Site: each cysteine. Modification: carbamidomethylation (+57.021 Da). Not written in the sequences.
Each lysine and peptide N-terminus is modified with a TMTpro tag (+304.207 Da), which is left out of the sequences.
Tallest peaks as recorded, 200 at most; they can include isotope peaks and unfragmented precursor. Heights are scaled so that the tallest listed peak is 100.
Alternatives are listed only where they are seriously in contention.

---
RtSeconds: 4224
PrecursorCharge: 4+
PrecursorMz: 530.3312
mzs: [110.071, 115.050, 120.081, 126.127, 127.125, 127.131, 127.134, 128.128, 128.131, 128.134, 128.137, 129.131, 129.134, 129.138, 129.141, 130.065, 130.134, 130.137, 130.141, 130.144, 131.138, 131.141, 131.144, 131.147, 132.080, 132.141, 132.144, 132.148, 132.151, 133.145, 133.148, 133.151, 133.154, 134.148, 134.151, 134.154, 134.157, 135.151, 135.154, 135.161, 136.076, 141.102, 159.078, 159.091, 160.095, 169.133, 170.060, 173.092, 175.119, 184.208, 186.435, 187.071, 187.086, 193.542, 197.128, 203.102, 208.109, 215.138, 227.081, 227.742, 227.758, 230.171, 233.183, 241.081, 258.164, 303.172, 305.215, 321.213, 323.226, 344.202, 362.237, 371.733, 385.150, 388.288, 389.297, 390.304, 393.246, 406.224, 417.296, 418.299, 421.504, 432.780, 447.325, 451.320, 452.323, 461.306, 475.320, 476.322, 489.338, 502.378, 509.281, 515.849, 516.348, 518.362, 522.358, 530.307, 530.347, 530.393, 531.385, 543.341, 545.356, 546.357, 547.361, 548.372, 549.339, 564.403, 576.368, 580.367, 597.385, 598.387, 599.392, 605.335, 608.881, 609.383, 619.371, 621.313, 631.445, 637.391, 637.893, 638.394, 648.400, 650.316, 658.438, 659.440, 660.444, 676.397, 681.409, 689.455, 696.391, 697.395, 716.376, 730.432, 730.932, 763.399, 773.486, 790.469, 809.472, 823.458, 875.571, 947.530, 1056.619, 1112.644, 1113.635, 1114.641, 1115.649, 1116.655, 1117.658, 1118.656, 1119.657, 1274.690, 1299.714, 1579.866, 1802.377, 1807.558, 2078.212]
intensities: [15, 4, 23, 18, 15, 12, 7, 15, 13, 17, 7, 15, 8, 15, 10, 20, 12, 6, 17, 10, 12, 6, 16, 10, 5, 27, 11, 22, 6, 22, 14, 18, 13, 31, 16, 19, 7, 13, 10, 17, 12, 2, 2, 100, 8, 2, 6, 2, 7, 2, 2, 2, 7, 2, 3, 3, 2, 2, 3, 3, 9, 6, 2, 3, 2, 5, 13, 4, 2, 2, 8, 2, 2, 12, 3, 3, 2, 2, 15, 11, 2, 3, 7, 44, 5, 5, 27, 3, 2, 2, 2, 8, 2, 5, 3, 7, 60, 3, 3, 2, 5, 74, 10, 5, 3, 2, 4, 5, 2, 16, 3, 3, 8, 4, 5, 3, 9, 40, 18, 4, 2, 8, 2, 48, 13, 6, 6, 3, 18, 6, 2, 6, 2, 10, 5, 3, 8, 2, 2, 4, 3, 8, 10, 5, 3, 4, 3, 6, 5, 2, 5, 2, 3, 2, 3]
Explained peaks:
m/z 451.320: y1
m/z 598.387: y2
m/z 515.849: y3++
m/z 580.367: y4++
m/z 608.881: y5++
m/z 637.391: y6++
m/z 730.432: y7++
m/z 362.237: b1
m/z 475.320: b2
m/z 546.357: b3
m/z 659.440: b4
m/z 447.325: a2
m/z 518.362: a3
m/z 631.445: a4
m/z 115.050: GG internal
m/z 159.078: GE-CO internal
m/z 187.071: GE internal
m/z 619.371: GEK internal
m/z 676.397: GGEK internal
m/z 120.081: Imm-F
m/z 159.091: Imm-W
m/z 305.215: whole tag
m/z 126.127: reporter
m/z 127.125: reporter
m/z 127.131: reporter
m/z 127.134: reporter
m/z 128.128: reporter
m/z 128.131: reporter
m/z 128.134: reporter
m/z 128.137: reporter
m/z 129.131: reporter
m/z 129.134: reporter
m/z 129.138: reporter
m/z 129.141: reporter
m/z 130.134: reporter
m/z 130.137: reporter
m/z 130.141: reporter
m/z 130.144: reporter
m/z 131.138: reporter
m/z 131.141: reporter
m/z 131.144: reporter
m/z 131.147: reporter
m/z 132.141: reporter
m/z 132.144: reporter
m/z 132.148: reporter
m/z 132.151: reporter
m/z 133.145: reporter
m/z 133.148: reporter
m/z 133.151: reporter
m/z 133.154: reporter
m/z 134.148: reporter
m/z 134.151: reporter
m/z 134.154: reporter
m/z 134.157: reporter
m/z 135.151: reporter
m/z 135.154: reporter
m/z 135.161: reporter
m/z 160.095: Imm-W iso1
m/z 452.323: y1 iso1
m/z 476.322: b2 iso1
m/z 516.348: y3++ iso1
m/z 547.361: b3 iso1
m/z 599.392: y2 iso1
m/z 609.383: y5++ iso1
m/z 637.893: y6++ iso1
m/z 638.394: y6++ iso2
m/z 660.444: b4 iso1
m/z 730.932: y7++ iso1
Candidate: GIALWGGEKFK
P(correct): 90%
Modifications: only the fixed ones; Molecular formula: C82[13C]21H163N17[15N]6O23; Theoretical neutral mass: 2117.2819 Da; Precursor mass error: +6.5 ppm; Explained intensity: 69%; Bonds covered: 10 of 10; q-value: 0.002; Protein: Eukaryotic translation initiation factor 3 subunit B (EIF3B, P55884); Residues: 356-366; Protein's organism: Homo sapiens; Neutral mass: 2117.296 Da

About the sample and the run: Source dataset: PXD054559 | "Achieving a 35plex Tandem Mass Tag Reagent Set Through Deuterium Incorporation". Sample origin: Homo sapiens. The sample: material: cells. Enzymatic digestion was performed using trypsin. Spectra were acquired by HCD fragmentation.